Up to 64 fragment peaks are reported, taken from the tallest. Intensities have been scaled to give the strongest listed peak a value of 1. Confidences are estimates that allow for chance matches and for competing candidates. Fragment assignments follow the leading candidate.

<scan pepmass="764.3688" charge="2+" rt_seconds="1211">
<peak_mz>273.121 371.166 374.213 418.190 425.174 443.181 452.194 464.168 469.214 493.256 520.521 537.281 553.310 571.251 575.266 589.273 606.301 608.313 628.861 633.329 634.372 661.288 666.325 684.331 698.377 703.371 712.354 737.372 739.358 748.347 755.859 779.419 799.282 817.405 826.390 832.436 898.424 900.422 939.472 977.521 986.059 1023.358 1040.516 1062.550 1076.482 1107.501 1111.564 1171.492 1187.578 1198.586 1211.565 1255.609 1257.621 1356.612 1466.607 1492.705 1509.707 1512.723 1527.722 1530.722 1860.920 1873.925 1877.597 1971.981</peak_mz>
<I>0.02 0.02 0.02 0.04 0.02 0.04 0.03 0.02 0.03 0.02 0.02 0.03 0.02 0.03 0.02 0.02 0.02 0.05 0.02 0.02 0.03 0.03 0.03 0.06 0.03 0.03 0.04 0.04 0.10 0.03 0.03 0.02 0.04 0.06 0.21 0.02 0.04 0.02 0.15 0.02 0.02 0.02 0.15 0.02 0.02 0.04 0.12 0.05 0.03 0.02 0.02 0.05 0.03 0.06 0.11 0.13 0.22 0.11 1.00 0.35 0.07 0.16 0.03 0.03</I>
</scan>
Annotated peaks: 273.121 -> b3 | 374.213 -> y4 | 537.281 -> y5 | 571.251 -> b7-18 | 608.313 -> y6 | 684.331 -> b8-18 | 739.358 -> y7 | 755.859 -> p-17^2 | 826.390 -> y8 | 939.472 -> y9 | 1040.516 -> y10 | 1111.564 -> y11 | 1198.586 -> y12 | 1255.609 -> y13 | 1527.722 -> p
Assignment: NGTGSATLSMAYAGAR
Probability correct: 0.99
Modifications: none
Molecular formula: C62H102N20O23S
Error: +5.4 ppm
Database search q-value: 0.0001
Precursor neutral mass: 1526.723 Da

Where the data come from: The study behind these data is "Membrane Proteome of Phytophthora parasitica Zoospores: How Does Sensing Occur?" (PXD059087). The sample was sourced from Phytophthora nicotianae. Cleaved with trypsin. The instrument in this experiment was timsTOF Pro.